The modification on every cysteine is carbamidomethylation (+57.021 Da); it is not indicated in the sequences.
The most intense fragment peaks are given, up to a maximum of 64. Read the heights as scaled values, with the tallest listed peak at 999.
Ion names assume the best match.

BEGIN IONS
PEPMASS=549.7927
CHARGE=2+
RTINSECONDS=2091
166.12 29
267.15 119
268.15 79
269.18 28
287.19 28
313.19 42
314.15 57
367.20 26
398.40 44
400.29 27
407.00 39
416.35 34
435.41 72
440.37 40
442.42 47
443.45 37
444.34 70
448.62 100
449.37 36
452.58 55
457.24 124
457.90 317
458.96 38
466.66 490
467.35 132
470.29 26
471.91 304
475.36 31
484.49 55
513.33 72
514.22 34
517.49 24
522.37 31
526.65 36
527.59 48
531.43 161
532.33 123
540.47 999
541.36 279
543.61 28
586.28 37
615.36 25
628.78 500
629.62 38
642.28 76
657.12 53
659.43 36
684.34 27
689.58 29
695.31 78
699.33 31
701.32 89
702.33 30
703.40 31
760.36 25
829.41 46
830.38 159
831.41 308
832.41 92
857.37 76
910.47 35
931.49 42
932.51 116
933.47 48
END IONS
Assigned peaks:
- y4, 400.29
- y5 +G, 457.24
- y6 +E, 586.28
- y7 +D, 701.32
- y9 +GV, 857.37
- b4, 398.40
- b5 +D, 513.33
- b6 +E, 642.28
- b7 +G, 699.33
- b9 +PN, 910.47
- y7-NH3, 684.34
- parent-H2O^2, 540.47
- y7 13C, 702.33
Candidate: IKGVDEGPNGL
Reliability: 0.99
Mods: none
Error: -0.8 ppm
Matched intensity: 26%
Bonds covered: 6 of 10
Protein match: Glycerol-3-phosphate dehydrogenase [NAD(+)], cytoplasmic (GPD1, P21695)
Position in protein: 119-129
Organism: Homo sapiens

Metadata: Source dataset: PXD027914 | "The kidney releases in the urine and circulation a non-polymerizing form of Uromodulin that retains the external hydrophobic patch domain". Origin (species): Homo sapiens. The sample: method: Orbitrap Fusion Lumos, chymotrypsin digest, CID. Proteins were subjected to digestion with chymotrypsin. The method of fragmentation was CID. Fragment tolerance: 0.5 m/z.